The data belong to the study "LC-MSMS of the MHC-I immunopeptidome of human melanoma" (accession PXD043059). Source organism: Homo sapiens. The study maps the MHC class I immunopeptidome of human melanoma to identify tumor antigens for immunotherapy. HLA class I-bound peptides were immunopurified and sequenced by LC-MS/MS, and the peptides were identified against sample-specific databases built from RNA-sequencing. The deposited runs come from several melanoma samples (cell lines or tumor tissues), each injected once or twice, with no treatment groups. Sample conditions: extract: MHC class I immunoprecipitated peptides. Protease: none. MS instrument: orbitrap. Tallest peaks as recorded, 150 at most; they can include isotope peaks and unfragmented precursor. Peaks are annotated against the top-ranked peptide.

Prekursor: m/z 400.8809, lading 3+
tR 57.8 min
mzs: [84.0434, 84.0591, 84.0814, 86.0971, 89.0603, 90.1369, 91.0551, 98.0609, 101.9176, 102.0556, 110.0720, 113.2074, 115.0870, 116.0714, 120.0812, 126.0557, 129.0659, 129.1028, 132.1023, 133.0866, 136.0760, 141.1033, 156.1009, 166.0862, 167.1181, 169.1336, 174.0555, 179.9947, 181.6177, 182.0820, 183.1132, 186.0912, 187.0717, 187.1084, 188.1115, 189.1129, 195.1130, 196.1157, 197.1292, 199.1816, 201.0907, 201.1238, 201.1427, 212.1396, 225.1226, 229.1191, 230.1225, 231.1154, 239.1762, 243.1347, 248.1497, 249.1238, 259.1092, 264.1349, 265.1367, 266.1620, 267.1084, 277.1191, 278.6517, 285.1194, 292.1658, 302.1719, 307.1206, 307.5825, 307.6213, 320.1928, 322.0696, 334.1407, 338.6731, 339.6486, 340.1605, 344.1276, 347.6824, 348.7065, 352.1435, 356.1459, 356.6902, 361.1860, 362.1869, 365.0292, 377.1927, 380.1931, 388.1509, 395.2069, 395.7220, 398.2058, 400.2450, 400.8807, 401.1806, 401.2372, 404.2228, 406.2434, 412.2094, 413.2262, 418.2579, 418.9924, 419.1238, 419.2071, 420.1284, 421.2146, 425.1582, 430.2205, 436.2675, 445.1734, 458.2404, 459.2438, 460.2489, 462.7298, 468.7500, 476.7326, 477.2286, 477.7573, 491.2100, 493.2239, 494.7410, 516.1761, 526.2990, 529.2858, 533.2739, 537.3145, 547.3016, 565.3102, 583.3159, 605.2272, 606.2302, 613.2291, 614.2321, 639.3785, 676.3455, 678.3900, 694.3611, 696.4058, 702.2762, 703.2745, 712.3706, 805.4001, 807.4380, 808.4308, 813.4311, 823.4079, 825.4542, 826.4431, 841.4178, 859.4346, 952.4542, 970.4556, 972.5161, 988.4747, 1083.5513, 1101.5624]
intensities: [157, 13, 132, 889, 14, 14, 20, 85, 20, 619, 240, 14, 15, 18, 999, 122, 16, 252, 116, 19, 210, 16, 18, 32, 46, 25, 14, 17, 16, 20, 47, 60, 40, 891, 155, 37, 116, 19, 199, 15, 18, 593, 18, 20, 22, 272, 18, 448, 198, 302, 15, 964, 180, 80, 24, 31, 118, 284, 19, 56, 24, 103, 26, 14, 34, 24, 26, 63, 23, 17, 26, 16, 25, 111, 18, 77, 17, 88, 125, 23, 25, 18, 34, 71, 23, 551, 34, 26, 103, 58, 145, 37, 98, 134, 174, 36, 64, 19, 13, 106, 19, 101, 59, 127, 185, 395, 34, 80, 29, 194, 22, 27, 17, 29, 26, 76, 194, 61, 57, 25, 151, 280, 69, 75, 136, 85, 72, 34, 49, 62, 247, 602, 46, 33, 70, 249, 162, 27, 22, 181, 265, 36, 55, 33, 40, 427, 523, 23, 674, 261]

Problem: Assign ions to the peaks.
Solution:
| m/z | ion |
|---|---|
| 132.1023 | y1 |
| 398.2058 | y3 |
| 526.2990 | y4 |
| 639.3785 | y5 |
| 320.1928 | y5^2 |
| 696.4058 | y6 |
| 348.7065 | y6^2 |
| 825.4542 | y7 |
| 413.2262 | y7^2 |
| 972.5161 | y8 |
| 1101.5624 | y9 |
| 229.1191 | b2 |
| 243.1347 | y2-18 |
| 380.1931 | y3-18 |
| 678.3900 | y6-18 |
| 807.4380 | y7-18 |
| 808.4308 | y7-17 |
| 404.2228 | y7-18^2 |
| 477.7573 | y8-18^2 |
| 1083.5513 | y9-18 |
| 201.1238 | a2 |
| 395.2069 | p-17^3 |
| 400.8807 | p^3 |
| 187.0717 | internal EG |
| 249.1238 | internal EF-28 |
| 259.1092 | internal EF-18 |
| 266.1620 | internal KH |
| 267.1084 | internal HE |
| 277.1191 | internal EF |
| 334.1407 | internal FEG |
| 436.2675 | internal GLKH |
| 84.0434 | immonium E-18 |
| 84.0814 | immonium K-17 |
| 86.0971 | immonium L/I |
| 102.0556 | immonium E |
| 110.0720 | immonium H |
| 120.0812 | immonium F |
| 230.1225 | b2 M+1 |

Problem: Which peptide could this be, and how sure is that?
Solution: VEFEGLKHEI
Reliability: confident, 99%

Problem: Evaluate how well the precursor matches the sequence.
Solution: The theoretical m/z is 400.8802, which gives an error of +1.9 ppm.

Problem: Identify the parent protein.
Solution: Protein bicaudal D homolog 2 (BICD2, Q8TD16), residues 203 to 212.

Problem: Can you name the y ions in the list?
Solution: y1, y3, y4, y5, y6, y7, y8 and y9.